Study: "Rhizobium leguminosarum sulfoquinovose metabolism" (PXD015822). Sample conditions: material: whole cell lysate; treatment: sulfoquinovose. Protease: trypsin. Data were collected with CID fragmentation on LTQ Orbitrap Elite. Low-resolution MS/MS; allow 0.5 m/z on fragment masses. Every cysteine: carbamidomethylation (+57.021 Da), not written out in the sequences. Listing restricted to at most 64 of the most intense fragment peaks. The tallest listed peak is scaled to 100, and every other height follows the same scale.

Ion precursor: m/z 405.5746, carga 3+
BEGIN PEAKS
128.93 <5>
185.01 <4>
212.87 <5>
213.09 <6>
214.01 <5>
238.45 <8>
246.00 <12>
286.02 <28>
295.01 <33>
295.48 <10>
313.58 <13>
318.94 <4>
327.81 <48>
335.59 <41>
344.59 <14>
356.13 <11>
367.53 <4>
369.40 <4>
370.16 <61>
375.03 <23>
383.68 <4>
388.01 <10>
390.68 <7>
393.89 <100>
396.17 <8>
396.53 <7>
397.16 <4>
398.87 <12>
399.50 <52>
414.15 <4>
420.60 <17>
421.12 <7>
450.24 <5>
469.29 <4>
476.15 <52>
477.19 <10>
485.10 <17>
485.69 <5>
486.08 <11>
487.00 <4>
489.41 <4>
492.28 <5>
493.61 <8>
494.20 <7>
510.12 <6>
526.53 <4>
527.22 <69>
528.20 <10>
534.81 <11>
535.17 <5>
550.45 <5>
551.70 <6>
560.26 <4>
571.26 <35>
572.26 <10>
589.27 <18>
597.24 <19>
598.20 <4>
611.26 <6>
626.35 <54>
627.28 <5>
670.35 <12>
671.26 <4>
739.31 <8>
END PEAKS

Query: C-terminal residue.
Arginine, R.

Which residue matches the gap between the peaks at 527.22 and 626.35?
The observed gap, 99.13, agrees with the residue mass of valine (V), 99.07.

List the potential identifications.
KDLGIVLTEAR [confident]

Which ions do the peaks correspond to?
238.45,y(4)++
246.00,y(2)
295.01,y(5)++
313.58,b(6)++
344.59,y(6)++
370.16,b(7)++
375.03,y(3)
396.17,b(4)-H2O
399.50,prec-H2O+++
414.15,b(4)
420.60,b(8)++ or y(8)-H2O++
476.15,y(4)
477.19,y(4) iso1
485.10,b(9)++
527.22,b(5)
528.20,b(5) iso1
534.81,y(10)-H2O++
589.27,y(5)
626.35,b(6)
627.28,b(6) iso1
670.35,y(6)-H2O
739.31,b(7)

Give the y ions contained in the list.
y2, y3, y4, y5 and y6.

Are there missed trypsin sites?
Missed cleavages: 1; C-terminal to K1.

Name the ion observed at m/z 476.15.
It is y(4) at m/z 476.15: the last 4 residues (TEAR), charge 1+.

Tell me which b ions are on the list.
b4, b5, b6, b7 and b9.